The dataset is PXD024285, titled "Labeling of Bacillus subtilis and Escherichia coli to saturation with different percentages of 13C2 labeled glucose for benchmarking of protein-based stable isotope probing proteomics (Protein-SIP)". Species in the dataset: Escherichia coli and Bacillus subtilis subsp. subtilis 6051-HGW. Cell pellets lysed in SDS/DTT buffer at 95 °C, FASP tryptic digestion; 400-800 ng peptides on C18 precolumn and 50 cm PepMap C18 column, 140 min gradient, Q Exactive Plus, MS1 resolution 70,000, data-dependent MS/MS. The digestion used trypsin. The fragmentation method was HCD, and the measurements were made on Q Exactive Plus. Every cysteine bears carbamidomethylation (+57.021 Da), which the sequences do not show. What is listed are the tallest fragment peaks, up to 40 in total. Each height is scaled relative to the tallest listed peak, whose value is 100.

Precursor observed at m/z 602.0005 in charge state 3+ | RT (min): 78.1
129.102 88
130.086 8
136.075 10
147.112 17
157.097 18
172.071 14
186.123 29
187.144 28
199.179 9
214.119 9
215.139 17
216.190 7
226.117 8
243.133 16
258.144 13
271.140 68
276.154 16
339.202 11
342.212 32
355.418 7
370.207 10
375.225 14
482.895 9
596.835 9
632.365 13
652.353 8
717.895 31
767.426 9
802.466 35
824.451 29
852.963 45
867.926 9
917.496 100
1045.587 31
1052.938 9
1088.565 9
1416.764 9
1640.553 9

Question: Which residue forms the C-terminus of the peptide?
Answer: K, that is, lysine.

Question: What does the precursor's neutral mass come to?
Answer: It comes to 1802.980 Da, via (m/z − 1.00728) × 3.

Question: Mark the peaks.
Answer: 147.112 = y1 | 276.154 = y2 | 375.225 = y3 | 632.365 = y6 | 802.466 = y8 | 917.496 = y9 | 1045.587 = y10 | 596.835 = y11^2+ | 717.895 = y13^2+ | 767.426 = y14^2+ | 824.451 = y15^2+ | 852.963 = y16^2+ | 157.097 = b2 | 271.140 = b3 | 370.207 = b4 | 130.086 = y1-17 | 258.144 = y2-18 | 652.353 = y12-18^2+ | 1416.764 = y13-18 | 129.102 = a2 | 342.212 = a4 | 172.071 = internal GN | 186.123 = internal NV-28 | 187.144 = internal LT-28 | 214.119 = internal NV | 215.139 = internal LT | 243.133 = internal IE

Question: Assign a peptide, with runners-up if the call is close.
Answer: VGNVIEFKN[+0.9840]GLTGVVEK - 0.99

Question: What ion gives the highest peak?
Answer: The peak at m/z 917.496 belongs to y9, i.e. the last 9 residues (NGLTGVVEK), charge 1+.

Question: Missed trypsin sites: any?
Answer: missed=1; after K8.

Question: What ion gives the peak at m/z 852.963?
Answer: At m/z 852.963: y16^2+, corresponding to the last 16 residues (GNVIEFKNGLTGVVEK), charge 2+.